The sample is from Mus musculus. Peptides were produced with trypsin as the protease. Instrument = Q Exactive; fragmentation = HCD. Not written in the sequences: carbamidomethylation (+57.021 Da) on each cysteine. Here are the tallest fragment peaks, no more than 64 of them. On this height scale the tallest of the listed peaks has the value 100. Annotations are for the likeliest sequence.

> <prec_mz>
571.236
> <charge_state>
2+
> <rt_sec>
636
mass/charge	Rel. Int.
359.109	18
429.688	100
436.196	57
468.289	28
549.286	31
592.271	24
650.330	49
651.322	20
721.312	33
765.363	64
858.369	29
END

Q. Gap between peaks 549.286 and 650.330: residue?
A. The observed gap, 101.044, agrees with the residue mass of threonine (T), 101.048.

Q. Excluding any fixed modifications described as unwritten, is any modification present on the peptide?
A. The answer is no.

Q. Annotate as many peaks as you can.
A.
y3	436.196
y4	549.286
y5	650.330
y6	765.363
b3-H2O	359.109

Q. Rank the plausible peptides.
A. ESCDTLTCR (0.99)

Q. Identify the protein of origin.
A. Transcription intermediary factor 1-beta (Trim28, Q62318), residues 223 to 231.

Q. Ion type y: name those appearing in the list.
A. y3, y4, y5 and y6.

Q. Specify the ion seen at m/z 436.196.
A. For m/z 436.196, the assignment is y3: the last 3 residues (TCR), charge 1+.